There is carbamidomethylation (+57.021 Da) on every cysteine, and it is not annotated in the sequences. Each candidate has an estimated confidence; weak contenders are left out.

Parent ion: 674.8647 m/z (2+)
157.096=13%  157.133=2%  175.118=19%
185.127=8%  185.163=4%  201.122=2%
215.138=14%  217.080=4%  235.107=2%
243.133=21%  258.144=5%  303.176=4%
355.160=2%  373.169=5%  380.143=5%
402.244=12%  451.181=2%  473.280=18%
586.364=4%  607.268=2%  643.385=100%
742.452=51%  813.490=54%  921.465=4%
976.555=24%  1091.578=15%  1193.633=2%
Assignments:
| m/z | ion |
|---|---|
| 175.118 | y1 +R |
| 303.176 | y2 +Q |
| 402.244 | y3 +V |
| 473.280 | y4 +A |
| 586.364 | y5 +L |
| 643.385 | y6 +G |
| 742.452 | y7 +V |
| 813.490 | y8 +A |
| 976.555 | y9 +Y |
| 1091.578 | y10 +N(deam) |
| 157.096 | b2 +GV |
| 258.144 | b3 +T |
| 373.169 | b4 +N(deam) |
| 607.268 | b6 +YA |
| 355.160 | b4-H2O |
| 157.133 | internal LA-CO |
| 185.127 | internal LA |
| 201.122 | internal VT |
| 217.080 | internal TN(deam) |
| 235.107 | internal YA |
| 380.143 | internal TN(deam)Y |
| 451.181 | internal TN(deam)YA |
Peptide matches:
1) GVTN(deam)YAVGLAVQR (firm)
Modifications: deamidation on N4; Formula: C59H97N17O19; Monoisotopic mass: 1347.7147 Da; Error: +0.1 ppm; Backbone bonds with an ion: 11 of 12; Residues whose order the peaks leave open: G1-V2

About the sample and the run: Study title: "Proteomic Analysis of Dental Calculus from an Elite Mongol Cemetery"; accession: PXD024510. The protease used was trypsin. Recorded on Q Exactive.